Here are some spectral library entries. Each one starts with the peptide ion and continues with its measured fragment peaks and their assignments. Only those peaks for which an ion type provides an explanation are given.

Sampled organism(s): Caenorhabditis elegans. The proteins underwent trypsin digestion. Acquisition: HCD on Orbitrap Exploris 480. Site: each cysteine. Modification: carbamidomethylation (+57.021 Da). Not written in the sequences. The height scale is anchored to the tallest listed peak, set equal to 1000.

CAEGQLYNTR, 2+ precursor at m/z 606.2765
133.04/245 = a1
136.07/481 = Y immonium
175.12/193 = y1
204.08/1000 = a2
232.07/598 = b2
276.17/106 = y2
361.12/433 = b3
390.21/213 = y3
418.14/94 = b4
553.27/485 = y4
597.27/186 = precursor-H2O++
666.35/446 = y5
794.41/194 = y6
834.41/67 = y7-NH3
851.44/883 = y7
962.46/156 = y8-H2O
963.45/106 = y8-NH3
980.47/918 = y8
1051.51/193 = y9
Confidence in the match: confident

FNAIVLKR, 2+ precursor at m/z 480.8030
120.08/1000 = F immonium
157.13/41 = int. AI-CO
158.09/40 = y1-NH3
175.12/190 = y1
185.13/28 = int. AI
186.09/48 = int. NA
234.12/71 = a2
245.09/133 = b2-NH3
258.19/32 = y4++
262.12/576 = b2
284.19/18 = int. AIV
286.19/24 = y2-NH3
299.17/33 = int. NAI
303.21/41 = y2
314.73/43 = y5++
333.15/340 = b3
350.25/116 = y6++
398.75/41 = y7-NH3++
407.27/167 = y7++
416.30/166 = y3
418.24/25 = a4
429.22/14 = b4-NH3
446.24/43 = b4
472.29/80 = precursor-NH3++
498.34/27 = y4-NH3
515.36/708 = y4
628.45/464 = y5
682.46/28 = y6-NH3
699.48/723 = y6
796.50/54 = y7-NH3
813.53/295 = y7
Confidence in the match: confident

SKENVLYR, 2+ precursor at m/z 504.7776
136.08/643 = Y immonium
175.12/130 = y1
198.12/75 = b2-H2O
199.11/53 = b2-NH3
216.13/231 = b2
240.13/25 = int. KE-H2O
244.09/18 = int. EN
258.14/44 = int. KE
321.15/38 = y2-NH3
327.16/68 = b3-H2O
338.18/88 = y2
343.16/27 = int. ENV
345.17/98 = b3
434.24/21 = y3-NH3
451.26/156 = y3
452.75/35 = y7-NH3++
461.26/181 = y7++
495.77/39 = precursor-H2O++
496.26/50 = precursor-NH3++
530.29/21 = a5
541.26/18 = b5-NH3
550.33/102 = y4
558.29/22 = b5
664.38/379 = y5
775.40/67 = y6-H2O
776.40/53 = y6-NH3
793.42/1000 = y6
Confidence in the match: confident

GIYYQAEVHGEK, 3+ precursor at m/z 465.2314
129.10/228 = y1-H2O
130.09/128 = y1-NH3
136.08/1000 = Y immonium
143.12/674 = a2
147.11/316 = y1
171.11/162 = b2
440.22/77 = y8-H2O++
440.71/112 = y8-NH3++
470.23/105 = y4
531.26/46 = b9++
569.30/68 = y5
698.35/50 = y6
769.38/235 = y7
880.41/82 = y8-NH3
897.44/61 = y8
Confidence in the match: confident

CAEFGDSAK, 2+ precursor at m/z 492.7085
120.08/377 = F immonium
129.10/1000 = y1-H2O
130.09/631 = y1-NH3
133.04/380 = a1
147.11/957 = y1
204.08/660 = a2
232.07/400 = b2
305.18/273 = y3
361.11/266 = b3
477.23/292 = y5
624.30/549 = y6
735.32/192 = y7-H2O
753.34/381 = y7
Confidence in the match: confident

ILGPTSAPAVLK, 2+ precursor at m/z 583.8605
127.09/186 = int. GP-CO
129.10/230 = y1-H2O
130.09/121 = y1-NH3
147.11/189 = y1
155.08/135 = int. GP
169.10/64 = int. AP
199.18/880 = a2
227.17/298 = b2
256.13/118 = int. GPT
260.20/134 = y2
284.20/111 = b3
359.26/54 = y3
384.73/217 = y8-H2O++
442.26/469 = y9++
461.77/156 = y10-H2O++
470.77/133 = y10++
527.36/347 = y5
598.39/182 = y6
685.42/426 = y7
786.47/303 = y8
883.52/191 = y9
940.54/1000 = y10
1053.63/90 = y11
Confidence in the match: confident